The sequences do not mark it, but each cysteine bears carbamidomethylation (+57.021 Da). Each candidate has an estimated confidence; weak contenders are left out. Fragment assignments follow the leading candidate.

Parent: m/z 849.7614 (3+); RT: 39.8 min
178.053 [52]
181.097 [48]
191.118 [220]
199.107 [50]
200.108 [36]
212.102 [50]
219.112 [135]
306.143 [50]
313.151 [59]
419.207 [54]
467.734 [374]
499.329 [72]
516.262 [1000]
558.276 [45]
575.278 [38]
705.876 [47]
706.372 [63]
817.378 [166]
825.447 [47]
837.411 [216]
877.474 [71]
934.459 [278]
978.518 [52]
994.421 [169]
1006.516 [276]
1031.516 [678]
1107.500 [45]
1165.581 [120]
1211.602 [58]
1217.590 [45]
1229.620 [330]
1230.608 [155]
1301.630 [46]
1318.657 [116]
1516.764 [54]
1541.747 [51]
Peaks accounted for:
- y7, 837.411
- y7++, 419.207
- y8, 934.459
- y8++, 467.734
- y9, 1031.516
- y9++, 516.262
- y11, 1229.620
- y14, 1541.747
- b2, 219.112
- b3, 306.143
- b9, 877.474
- b10, 1006.516
- b13, 1318.657
- b15, 1516.764
- y10-NH3++, 558.276
- y11-H2O, 1211.602
- b6-H2O, 575.278
- b13-NH3, 1301.630
- a2, 191.118
- a10, 978.518
- int. TP-H2O, 181.097
- int. TP, 199.107
- int. PN, 212.102
- int. PNT, 313.151
Assignment: AFSSTVGKVEPNTPTPPPVDRYTS 0.90
PTMs: none
Explained intensity: 81%
Backbone bonds with an ion: 8 of 23
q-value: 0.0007
Organism: Frankia alni
Measured neutral mass: 2546.262 Da

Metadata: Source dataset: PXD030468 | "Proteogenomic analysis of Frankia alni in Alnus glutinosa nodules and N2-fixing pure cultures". The material is from Frankia alni. Proteogenomic comparison of the nitrogen-fixing actinobacterium Frankia alni in symbiosis (Alnus glutinosa root nodules, 21 days after inoculation) with nitrogen-replete pure cultures grown on propionate and ammonium. Proteins were quantified by spectral counting to find those more or less abundant in nodules. Sample conditions: strain: ACN14a. Proteins were digested with trypsin. Recorded on Q Exactive HF.